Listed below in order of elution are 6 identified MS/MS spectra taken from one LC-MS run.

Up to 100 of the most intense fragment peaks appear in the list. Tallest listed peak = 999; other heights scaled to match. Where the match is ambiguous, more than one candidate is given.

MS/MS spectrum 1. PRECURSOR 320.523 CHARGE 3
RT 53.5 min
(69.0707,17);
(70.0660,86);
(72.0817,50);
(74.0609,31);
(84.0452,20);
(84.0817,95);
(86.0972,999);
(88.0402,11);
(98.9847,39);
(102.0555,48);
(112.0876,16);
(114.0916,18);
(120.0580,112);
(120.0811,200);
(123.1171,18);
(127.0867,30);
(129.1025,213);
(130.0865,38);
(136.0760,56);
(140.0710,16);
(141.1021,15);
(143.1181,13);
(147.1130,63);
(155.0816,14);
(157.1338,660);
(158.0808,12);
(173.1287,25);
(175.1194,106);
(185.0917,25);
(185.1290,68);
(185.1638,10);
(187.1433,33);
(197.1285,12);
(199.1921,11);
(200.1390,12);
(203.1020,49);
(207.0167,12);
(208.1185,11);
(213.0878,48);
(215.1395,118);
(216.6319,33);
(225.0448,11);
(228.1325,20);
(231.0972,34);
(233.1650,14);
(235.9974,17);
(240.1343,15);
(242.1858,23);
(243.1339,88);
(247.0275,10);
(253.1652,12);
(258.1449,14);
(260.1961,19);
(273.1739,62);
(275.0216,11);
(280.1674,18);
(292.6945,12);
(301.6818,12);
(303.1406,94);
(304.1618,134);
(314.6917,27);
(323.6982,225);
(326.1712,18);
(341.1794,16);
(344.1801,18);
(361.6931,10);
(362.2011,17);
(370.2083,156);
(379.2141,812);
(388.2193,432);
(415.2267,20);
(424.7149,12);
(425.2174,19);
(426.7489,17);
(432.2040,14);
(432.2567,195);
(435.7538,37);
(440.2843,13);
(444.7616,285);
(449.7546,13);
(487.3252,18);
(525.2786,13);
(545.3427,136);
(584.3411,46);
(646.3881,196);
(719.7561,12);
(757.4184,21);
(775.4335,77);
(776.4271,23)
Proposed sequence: AIETLKER
Match confidence: 0.99
Formula: C41H74N12O14
Bond coverage: 7 of 7
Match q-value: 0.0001
Order taken from the database: none
Peak assignments: 74.0609: imm. T, 84.0452: imm. E-H2O, 84.0817: imm. K-NH3, 86.0972: imm. L/I, 102.0555: imm. E, 112.0876: imm. R-NH3, 157.1338: a2, 175.1194: y1, 185.1290: b2, 187.1433: TL-CO internal, 197.1285: TL-H2O internal, 203.1020: ET-CO internal, 208.1185: y3-NH3++, 213.0878: ET-H2O internal, 215.1395: TL internal, 216.6319: y3++, 231.0972: ET internal, 240.1343: KE-H2O internal, 242.1858: LK internal, 243.1339: IE internal, 258.1449: KE internal, 273.1739: y4++, 304.1618: y2, 314.6917: y5-H2O++, 323.6982: y5++, 326.1712: IET-H2O internal, 344.1801: IET internal, 379.2141: y6-H2O++, 388.2193: y6++, 432.2567: y3, 435.7538: y7-H2O++, 444.7616: y7++, 545.3427: y4, 646.3881: y5, 757.4184: y6-H2O, 775.4335: y6

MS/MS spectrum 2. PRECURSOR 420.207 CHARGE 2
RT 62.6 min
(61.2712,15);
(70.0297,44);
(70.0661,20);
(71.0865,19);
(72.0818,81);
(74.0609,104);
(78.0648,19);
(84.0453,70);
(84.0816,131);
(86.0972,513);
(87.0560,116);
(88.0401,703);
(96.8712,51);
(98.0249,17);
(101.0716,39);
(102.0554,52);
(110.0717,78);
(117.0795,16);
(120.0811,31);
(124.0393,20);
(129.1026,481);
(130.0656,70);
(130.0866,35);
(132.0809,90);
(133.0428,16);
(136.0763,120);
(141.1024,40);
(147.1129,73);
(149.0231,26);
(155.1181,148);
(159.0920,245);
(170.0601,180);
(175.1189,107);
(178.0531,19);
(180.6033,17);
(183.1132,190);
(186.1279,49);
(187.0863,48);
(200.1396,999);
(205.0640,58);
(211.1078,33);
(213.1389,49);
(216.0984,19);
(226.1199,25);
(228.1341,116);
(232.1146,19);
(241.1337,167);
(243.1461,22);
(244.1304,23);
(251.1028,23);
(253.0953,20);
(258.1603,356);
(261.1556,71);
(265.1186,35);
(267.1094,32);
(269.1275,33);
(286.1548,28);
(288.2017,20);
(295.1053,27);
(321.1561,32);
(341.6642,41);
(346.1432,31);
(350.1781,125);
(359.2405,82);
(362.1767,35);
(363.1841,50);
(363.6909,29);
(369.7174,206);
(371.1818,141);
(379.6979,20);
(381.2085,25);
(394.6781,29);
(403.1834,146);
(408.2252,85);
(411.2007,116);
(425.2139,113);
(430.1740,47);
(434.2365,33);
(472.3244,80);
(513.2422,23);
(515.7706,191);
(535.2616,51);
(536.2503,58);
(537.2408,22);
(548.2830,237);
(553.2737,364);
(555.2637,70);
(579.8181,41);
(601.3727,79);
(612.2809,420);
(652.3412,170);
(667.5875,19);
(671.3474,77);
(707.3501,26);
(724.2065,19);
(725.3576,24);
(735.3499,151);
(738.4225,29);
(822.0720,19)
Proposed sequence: NLGM(ox)FNK
Match confidence: 0.99
Formula: C36H58N10O11S
Bond coverage: 6 of 6
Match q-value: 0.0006
Order taken from the database: none
Peak assignments: 84.0816: imm. K-NH3, 86.0972: imm. L/I, 87.0560: a1, 120.0811: imm. F, 129.1026: y1-H2O, 130.0866: y1-NH3, 147.1129: y1, 200.1396: a2, 211.1078: b2-NH3, 228.1341: b2, 243.1461: y2-H2O, 244.1304: y2-NH3, 261.1556: y2, 363.1841: y6++, 408.2252: y3, 411.2007: parent-H2O++, 548.2830: y5-CH4SO, 555.2637: y4, 612.2809: y5, 725.3576: y6

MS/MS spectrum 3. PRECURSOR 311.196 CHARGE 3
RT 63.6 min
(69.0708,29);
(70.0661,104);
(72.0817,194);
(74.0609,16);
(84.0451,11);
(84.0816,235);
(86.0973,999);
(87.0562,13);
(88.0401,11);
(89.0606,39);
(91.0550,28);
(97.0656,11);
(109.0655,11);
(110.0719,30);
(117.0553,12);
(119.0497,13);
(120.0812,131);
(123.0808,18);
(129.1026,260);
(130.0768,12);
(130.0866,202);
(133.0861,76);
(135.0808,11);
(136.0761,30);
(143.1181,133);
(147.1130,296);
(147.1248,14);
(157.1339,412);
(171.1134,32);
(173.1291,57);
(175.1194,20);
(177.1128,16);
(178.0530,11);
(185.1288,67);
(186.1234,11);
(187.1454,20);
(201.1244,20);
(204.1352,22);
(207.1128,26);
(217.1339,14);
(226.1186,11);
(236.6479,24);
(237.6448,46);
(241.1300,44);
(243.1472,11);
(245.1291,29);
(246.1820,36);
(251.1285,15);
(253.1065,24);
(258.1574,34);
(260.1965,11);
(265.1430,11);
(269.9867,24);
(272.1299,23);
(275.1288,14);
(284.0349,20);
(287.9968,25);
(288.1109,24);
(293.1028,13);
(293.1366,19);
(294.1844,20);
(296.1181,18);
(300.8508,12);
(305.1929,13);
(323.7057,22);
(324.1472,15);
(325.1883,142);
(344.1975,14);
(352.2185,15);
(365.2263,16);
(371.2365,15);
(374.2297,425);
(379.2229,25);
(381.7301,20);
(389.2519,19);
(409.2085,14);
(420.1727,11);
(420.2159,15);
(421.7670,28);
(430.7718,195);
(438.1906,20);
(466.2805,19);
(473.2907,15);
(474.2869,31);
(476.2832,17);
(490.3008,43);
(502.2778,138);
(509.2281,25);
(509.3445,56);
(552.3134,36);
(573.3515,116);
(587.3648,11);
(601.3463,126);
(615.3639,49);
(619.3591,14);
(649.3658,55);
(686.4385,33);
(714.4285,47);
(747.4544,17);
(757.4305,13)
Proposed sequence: ALTRPFVK
Match confidence: 0.99
Formula: C44H74N12O10
Bond coverage: 6 of 7
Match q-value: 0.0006
Order taken from the database: P5-F6
Peak assignments: 70.0661: imm. P, 72.0817: imm. V, 74.0609: y1++, 84.0816: imm. K-NH3, 86.0973: imm. L/I, 120.0812: imm. F, 129.1026: y1-H2O, 130.0866: y1-NH3, 147.1130: y1, 157.1339: a2, 185.1288: b2, 217.1339: PF-CO internal, 245.1291: PF internal, 246.1820: y2, 258.1574: TR internal, 305.1929: parent-H2O+++, 323.7057: y5++, 344.1975: PFV internal, 365.2263: y6-H2O++, 374.2297: y6++, 421.7670: y7-H2O++, 430.7718: y7++, 490.3008: y4, 502.2778: TRPF internal, 747.4544: y6

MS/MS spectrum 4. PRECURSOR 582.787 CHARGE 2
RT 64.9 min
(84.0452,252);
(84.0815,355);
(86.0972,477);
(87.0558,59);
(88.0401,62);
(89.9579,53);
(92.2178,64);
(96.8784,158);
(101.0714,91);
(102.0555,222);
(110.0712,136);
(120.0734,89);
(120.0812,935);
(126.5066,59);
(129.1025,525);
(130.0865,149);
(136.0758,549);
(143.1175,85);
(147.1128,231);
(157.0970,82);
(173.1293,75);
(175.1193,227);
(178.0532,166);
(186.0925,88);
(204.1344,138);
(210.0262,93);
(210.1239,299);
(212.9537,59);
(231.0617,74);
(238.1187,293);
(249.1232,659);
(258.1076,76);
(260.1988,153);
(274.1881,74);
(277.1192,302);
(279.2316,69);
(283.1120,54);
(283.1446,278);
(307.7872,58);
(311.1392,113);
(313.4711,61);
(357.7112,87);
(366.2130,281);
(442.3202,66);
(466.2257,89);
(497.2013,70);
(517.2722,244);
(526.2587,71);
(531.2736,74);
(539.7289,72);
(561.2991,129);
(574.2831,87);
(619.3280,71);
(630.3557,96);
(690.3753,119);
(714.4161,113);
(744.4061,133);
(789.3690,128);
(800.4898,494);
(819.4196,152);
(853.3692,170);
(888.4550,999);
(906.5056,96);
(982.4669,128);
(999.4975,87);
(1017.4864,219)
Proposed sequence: FEGSNINEVR
Match confidence: 0.99
Formula: C49H77N15O18
Bond coverage: 7 of 9
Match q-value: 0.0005
Order taken from the database: G3-S4, N7-E8
Peak assignments: 84.0452: imm. E-H2O, 86.0972: imm. L/I, 87.0558: imm. N, 102.0555: imm. E, 120.0812: imm. F, 175.1193: y1, 249.1232: a2, 274.1881: y2, 277.1192: b2, 517.2722: y4, 630.3557: y5, 744.4061: y6, 888.4550: y8, 999.4975: y9-H2O, 1017.4864: y9

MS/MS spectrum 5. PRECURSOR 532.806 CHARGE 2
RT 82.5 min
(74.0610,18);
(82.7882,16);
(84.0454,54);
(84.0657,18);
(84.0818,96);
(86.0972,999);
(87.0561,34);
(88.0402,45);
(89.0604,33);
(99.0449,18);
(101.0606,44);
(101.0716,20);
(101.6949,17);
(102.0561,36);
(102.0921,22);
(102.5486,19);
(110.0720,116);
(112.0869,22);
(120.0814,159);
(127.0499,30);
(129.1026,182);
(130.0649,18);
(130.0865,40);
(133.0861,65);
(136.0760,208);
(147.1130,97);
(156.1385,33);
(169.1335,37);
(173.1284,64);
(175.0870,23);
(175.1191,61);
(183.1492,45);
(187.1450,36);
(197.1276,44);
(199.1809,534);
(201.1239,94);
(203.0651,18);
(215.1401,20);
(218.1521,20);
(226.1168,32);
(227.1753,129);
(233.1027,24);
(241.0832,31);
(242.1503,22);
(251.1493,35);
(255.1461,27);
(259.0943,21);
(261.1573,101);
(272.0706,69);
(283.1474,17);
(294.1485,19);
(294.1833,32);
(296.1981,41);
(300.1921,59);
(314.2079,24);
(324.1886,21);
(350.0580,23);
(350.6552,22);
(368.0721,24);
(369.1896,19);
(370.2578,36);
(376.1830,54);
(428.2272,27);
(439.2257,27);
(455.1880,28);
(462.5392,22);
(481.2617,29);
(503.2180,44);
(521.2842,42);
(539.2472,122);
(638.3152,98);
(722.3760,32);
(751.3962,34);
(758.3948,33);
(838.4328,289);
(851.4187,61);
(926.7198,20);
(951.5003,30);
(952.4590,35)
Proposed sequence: LISLVYDNK
Match confidence: 0.99
Formula: C49H81N11O15
Bond coverage: 7 of 8
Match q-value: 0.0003
Order taken from the database: none
Peak assignments: 84.0818: imm. K-NH3, 86.0972: imm. L/I, 87.0561: imm. N, 88.0402: imm. D, 129.1026: y1-H2O, 130.0865: y1-NH3, 136.0760: imm. Y, 147.1130: y1, 173.1284: IS-CO internal, 199.1809: a2, 201.1239: IS internal, 227.1753: b2, 261.1573: y2, 296.1981: b3-H2O, 300.1921: SLV internal, 314.2079: b3, 376.1830: y3, 539.2472: y4, 638.3152: y5, 751.3962: y6, 838.4328: y7

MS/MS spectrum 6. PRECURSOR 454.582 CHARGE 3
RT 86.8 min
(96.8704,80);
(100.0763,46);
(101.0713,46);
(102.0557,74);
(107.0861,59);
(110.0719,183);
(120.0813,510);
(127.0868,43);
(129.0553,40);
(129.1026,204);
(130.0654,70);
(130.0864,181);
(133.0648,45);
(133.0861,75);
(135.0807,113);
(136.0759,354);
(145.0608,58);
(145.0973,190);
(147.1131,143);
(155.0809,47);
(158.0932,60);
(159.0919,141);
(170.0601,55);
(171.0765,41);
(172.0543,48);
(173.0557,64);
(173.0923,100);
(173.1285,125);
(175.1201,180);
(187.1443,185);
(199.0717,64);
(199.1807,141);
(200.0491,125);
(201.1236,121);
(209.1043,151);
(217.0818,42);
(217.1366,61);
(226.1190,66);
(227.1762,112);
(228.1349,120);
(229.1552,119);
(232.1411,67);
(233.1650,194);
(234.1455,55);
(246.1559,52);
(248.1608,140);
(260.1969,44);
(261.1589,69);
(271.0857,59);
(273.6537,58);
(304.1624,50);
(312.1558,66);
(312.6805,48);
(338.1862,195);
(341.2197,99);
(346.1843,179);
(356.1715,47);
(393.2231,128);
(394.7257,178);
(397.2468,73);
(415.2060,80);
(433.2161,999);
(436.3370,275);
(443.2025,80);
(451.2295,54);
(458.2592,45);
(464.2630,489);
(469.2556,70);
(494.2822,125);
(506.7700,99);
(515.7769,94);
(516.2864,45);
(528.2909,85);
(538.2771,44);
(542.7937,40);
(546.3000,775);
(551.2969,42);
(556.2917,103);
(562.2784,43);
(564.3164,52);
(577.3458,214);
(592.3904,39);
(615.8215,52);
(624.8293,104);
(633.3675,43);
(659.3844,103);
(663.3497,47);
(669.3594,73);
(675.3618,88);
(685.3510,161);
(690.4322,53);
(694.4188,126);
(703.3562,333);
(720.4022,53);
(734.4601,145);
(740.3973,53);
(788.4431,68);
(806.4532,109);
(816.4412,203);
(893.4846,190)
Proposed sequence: LFAHSFILSNGR
Match confidence: 0.99
Formula: C63H96N18O16
Bond coverage: 11 of 11
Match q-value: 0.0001
Order taken from the database: none
Peak assignments: 110.0719: imm. H, 120.0813: imm. F, 158.0932: y1-NH3, 173.1285: LS-CO internal, 175.1201: y1, 199.1807: IL-CO internal, 201.1236: LS internal, 209.1043: AH internal, 227.1762: IL internal, 232.1411: y2, 233.1650: a2, 261.1589: b2, 273.6537: y5++, 346.1843: y3, 356.1715: FAH internal, 394.7257: y7-H2O++, 415.2060: y4-H2O, 433.2161: y4, 443.2025: FAHS internal, 469.2556: b4, 506.7700: y9-H2O++, 515.7769: y9++, 528.2909: y5-H2O, 538.2771: b5-H2O, 546.3000: y5, 551.2969: y10++, 556.2917: b5, 615.8215: y11-H2O++, 624.8293: y11++, 659.3844: y6, 675.3618: a6, 685.3510: b6-H2O, 703.3562: b6, 788.4431: y7-H2O, 806.4532: y7, 816.4412: b7, 893.4846: y8

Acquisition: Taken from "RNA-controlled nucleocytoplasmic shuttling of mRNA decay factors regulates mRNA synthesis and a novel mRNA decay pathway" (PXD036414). Derived from Saccharomyces cerevisiae. The sample was digested using trypsin. Instrument used: Q Exactive. Fragmentation used: HCD.